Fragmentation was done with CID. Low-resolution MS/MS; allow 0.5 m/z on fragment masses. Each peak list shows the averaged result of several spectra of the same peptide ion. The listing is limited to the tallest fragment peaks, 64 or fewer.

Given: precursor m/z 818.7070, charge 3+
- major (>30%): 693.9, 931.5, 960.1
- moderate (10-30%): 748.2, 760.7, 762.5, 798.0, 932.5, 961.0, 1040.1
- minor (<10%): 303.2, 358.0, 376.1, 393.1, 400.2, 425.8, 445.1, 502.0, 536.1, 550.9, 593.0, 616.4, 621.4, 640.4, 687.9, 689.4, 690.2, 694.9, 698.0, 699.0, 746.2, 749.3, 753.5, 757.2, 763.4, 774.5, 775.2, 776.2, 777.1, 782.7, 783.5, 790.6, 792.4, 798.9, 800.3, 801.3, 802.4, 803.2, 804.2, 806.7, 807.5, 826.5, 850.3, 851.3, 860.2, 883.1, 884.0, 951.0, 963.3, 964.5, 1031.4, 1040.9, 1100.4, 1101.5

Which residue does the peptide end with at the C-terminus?
Arginine, i.e. R.

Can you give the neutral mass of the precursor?
2453.099 Da = 3 × (m/z − 1.00728).

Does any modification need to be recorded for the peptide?
Yes. Modification(s): cyclisation to pyroglutamate on Q1 and carbamidomethylation on C4.

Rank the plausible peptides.
Q(-17.03)TYC(+57.02)GPIGAEYMHITSTEEKR
Match confidence: 99%

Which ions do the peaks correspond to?
| m/z | ion |
|---|---|
| 960.1 | y17^2 |
| 931.5 | y16^2 |
| 693.9 | y18^3 |
| 748.2 | y19^3 |
| 798.0 | y13^2 |
| 762.5 | y12^2 |
| 1040.1 | y18^2 |
| 760.7 | b20^3 |
| 803.2 | b7 |
| 698.0 | y11^2 |
| 850.3 | y7 |
| 746.2 | b13^2 |
| 593.0 | b5 |
| 804.2 | b7 13C |
| 690.2 | b6 |
| 1100.4 | y9 |
| 616.4 | y10^2 |
| 303.2 | y2 |
| 536.1 | b4 |
| 358.0 | b3-H2O |
| 860.2 | b8 |
| 851.3 | y7 13C |
| 376.1 | b3 |
| 1101.5 | y9 13C |

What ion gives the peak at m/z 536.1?
m/z 536.1 is identified as b4, representing the first 4 residues (QTYC), charge 1+.

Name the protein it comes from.
2-oxoglutarate dehydrogenase E1 component (sucA, P0AFG3), residues 162 to 182.

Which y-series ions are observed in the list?
y2, y7, y9, y10, y11, y12, y13, y16, y17, y18 and y19.

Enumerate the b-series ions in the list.
b3, b4, b5, b6, b7, b8, b13 and b20.